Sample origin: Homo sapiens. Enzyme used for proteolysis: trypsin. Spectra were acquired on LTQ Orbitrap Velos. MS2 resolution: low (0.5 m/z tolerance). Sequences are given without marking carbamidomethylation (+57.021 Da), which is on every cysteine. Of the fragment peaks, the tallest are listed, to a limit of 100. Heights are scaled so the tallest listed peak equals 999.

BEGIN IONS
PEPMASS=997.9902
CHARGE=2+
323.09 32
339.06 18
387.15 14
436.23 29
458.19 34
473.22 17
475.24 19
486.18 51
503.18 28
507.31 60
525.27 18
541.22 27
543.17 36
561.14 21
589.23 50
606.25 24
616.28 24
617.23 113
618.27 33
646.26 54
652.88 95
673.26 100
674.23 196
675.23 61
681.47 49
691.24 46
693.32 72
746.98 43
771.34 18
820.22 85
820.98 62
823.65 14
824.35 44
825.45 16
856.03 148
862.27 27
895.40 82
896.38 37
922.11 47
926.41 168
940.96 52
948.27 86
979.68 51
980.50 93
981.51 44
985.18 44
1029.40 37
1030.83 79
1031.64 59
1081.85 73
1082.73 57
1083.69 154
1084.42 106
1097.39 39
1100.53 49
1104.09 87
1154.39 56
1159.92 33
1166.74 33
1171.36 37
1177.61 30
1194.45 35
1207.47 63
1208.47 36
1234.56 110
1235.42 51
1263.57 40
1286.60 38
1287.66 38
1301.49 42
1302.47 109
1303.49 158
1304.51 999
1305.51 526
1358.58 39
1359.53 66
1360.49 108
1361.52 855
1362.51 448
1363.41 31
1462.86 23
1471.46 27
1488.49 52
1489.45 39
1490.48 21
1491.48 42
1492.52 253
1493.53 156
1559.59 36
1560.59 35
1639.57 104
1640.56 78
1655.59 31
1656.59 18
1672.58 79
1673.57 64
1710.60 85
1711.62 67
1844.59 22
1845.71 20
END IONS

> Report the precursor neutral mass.
Computed: 1993.966 Da. Method: (m/z − 1.00728) × 2.

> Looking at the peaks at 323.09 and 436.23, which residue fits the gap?
Observed difference: 113.14. Matching residue: leucine or isoleucine (L/I). Residue mass: 113.08.

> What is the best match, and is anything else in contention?
NGIAFMGPPSQAMWALGDK[Label:2H(4)]
Estimated confidence: high

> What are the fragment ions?
323.09 y3 | 436.23 y4 | 507.31 y5 | 693.32 y6 | 824.35 y7 | 895.40 y8 | 1207.47 y11 | 1304.51 y12 | 652.88 y12++ | 1361.52 y13 | 1492.52 y14 | 1639.57 y15 | 820.22 y15++ | 1710.60 y16 | 856.03 y16++ | 940.96 y18++ | 503.18 b5 | 691.24 b7 | 1100.53 b11 | 1171.36 b12 | 1302.47 b13 | 1488.49 b14 | 1559.59 b15 | 1672.58 b16 | 1844.59 b18 | 1286.60 y12-H2O | 339.06 b4-NH3 | 486.18 b5-NH3 | 616.28 b6-H2O | 617.23 b6-NH3 | 673.26 b7-H2O | 674.23 b7-NH3 | 771.34 b8-NH3 | 1154.39 b12-NH3 | 1471.46 b14-NH3 | 1655.59 b16-NH3 | 606.25 a6 | 618.27 b6-NH3 iso1 | 825.45 y7 iso1 | 896.38 y8 iso1 | 1208.47 y11 iso1 | 1287.66 y12-H2O iso1 | 1305.51 y12 iso1 | 1362.51 y13 iso1 | 1489.45 b14 iso1 | 1493.53 y14 iso1 | 1560.59 b15 iso1 | 1640.56 y15 iso1 | 1656.59 b16-NH3 iso1 | 1673.57 b16 iso1 | 1845.71 b18 iso1

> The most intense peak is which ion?
m/z 1304.51 is identified as y12, representing the last 12 residues (PPSQAMWALGDK), charge 1+.

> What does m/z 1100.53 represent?
It is b11 at m/z 1100.53: the first 11 residues (NGIAFMGPPSQ), charge 1+.

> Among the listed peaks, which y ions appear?
y3, y4, y5, y6, y7, y8, y11, y12, y13, y14, y15, y16 and y18.

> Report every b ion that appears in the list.
b5, b7, b11, b12, b13, b14, b15, b16 and b18.